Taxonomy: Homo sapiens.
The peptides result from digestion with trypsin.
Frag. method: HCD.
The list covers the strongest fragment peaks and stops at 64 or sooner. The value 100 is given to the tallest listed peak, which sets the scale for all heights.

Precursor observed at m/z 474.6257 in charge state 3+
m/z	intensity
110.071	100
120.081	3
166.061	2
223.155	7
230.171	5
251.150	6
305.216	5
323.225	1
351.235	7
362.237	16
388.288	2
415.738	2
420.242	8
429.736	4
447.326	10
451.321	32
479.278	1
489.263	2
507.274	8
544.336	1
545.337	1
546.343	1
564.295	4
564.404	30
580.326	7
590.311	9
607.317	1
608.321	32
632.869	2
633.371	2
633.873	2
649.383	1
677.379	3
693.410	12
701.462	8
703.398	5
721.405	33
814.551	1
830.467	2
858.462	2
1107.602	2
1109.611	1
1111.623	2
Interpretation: (tmtpro)-DSTLHLK(tmtpro)
Estimated confidence: firm
Modified residues: a TMTpro tag on the N-terminus and a TMTpro tag on K7
Chemical formula: C51[13C]14H110N12[15N]4O18
Precursor error: +1.2 ppm
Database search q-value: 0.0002
Order not fixed by the main ion series: none
Matched peaks: 110.071 immonium H, 223.155 int LH-CO, 251.150 int LH, 305.216 cleaved tag, 351.235 y3²⁺, 420.242 b1, 429.736 b5²⁺, 451.321 y1, 479.278 a2, 489.263 b2-H2O, 507.274 b2, 564.404 y2, 580.326 a3, 590.311 b3-H2O, 608.321 b3, 693.410 a4, 701.462 y3, 703.398 b4-H2O, 721.405 b4, 814.551 y4, 830.467 a5, 858.462 b5